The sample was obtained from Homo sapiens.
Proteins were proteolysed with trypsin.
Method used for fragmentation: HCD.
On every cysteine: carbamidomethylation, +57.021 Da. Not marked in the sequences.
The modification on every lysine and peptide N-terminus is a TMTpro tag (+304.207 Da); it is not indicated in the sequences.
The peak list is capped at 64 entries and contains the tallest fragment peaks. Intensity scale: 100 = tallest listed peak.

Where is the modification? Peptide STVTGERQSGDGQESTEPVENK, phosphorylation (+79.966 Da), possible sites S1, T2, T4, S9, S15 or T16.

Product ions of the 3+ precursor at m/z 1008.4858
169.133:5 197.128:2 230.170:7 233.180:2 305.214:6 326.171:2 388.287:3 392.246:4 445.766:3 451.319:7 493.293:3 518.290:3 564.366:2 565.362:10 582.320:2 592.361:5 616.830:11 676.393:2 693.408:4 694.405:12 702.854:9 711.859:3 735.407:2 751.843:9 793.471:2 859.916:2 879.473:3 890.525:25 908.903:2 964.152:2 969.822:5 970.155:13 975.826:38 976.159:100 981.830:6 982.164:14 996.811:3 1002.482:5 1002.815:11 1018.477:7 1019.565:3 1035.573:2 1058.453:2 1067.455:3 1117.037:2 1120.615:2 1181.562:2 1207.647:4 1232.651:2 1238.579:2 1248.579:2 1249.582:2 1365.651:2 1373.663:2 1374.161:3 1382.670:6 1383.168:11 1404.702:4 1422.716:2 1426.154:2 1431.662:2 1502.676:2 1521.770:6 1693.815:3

b7 2+ at 518.290, b4 at 693.408 and b6 at 879.473 can be matched with the modification on S9, but not with it on T4. Evidence: b11 2+ at 751.843, y8 at 1207.647 and y11 at 1521.770. Fits S9. Does not fit S15. b3 at 592.361, b4 at 693.408 and b6 at 879.473 can be explained by S9 but not by T2. The residue carrying it is S9: STVTGERQS[+79.9663]GDGQESTEPVENK.

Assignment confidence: very high
Marked peaks:
- int. PV-CO, 169.13
- int. PV, 197.13
- whole tag, 305.21
- int. EPV, 326.17
- b1, 392.25
- y5 2+, 445.77
- y1, 451.32
- b2, 493.29
- b7 2+, 518.29
- a3, 564.37
- y2, 565.36
- b8 2+, 582.32
- b3, 592.36
- b9-H3PO4 2+, 616.83
- y3-H2O, 676.39
- b4, 693.41
- y3, 694.41
- b11-H3PO4 2+, 702.85
- b11 2+, 751.84
- y4, 793.47
- b14-H3PO4 2+, 859.92
- b6, 879.47
- y5, 890.53
- b14 2+, 908.90
- parent-H3PO4 3+, 975.83
- parent-H3PO4 3+ 13C, 976.16
- parent-H2O 3+, 1002.48
- parent-NH3 3+, 1002.82
- b17-H3PO4 2+, 1018.48
- y6, 1019.57
- b7, 1035.57
- b17-H2O 2+, 1058.45
- b17 2+, 1067.46
- y18-H3PO4 2+, 1117.04
- y7, 1120.62
- y8, 1207.65
- b9-H3PO4, 1232.65
- b11-H3PO4, 1404.70
- b11, 1502.68
- y11, 1521.77
- y13, 1693.82